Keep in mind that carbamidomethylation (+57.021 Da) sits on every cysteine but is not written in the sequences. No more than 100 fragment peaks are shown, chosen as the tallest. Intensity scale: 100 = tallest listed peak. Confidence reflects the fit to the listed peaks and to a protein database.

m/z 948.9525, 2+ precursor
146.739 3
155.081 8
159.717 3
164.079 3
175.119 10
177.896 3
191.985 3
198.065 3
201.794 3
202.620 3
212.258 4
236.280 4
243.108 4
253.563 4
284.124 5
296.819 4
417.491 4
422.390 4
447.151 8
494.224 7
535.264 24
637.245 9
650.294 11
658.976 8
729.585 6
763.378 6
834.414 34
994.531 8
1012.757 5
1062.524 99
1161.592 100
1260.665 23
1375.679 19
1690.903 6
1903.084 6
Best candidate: ATEGYDVVLDAIDTMQR (confident, 99%)
Monoisotopic mass: 1895.8935 Da; Mass error: -1.6 ppm; Cleavages seen: 9 of 16; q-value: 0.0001; Protein match: Pleckstrin homology domain containing, family G (with RhoGef domain) member 1 (Plekhg1, A0A5F8MPP0); Location: 343-359; Taxon: Mus musculus; Neutral mass: 1895.890 Da; Residues whose order the peaks leave open: A1-Y5, L9-D10, T14-Q16
Ions assigned:
175.119 y1
535.264 y4
650.294 y5
763.378 y6
834.414 y7
1062.524 y9
1161.592 y10
1260.665 y11
1375.679 y12
637.245 b6
155.081 b2-H2O
284.124 b3-H2O

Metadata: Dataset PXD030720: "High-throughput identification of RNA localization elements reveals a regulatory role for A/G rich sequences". This sample is of Mus musculus origin. Conditions of this sample: material: RNA pull-down eluate from differentiated neuronal cell lysate; extract: desthiobiotinylated RNA affinity purification. Protein cleavage by trypsin. The mass spectrometer used for acquisition was Q Exactive HF. Fragment peaks have been charge-reduced to 1+ wherever their charge could be determined.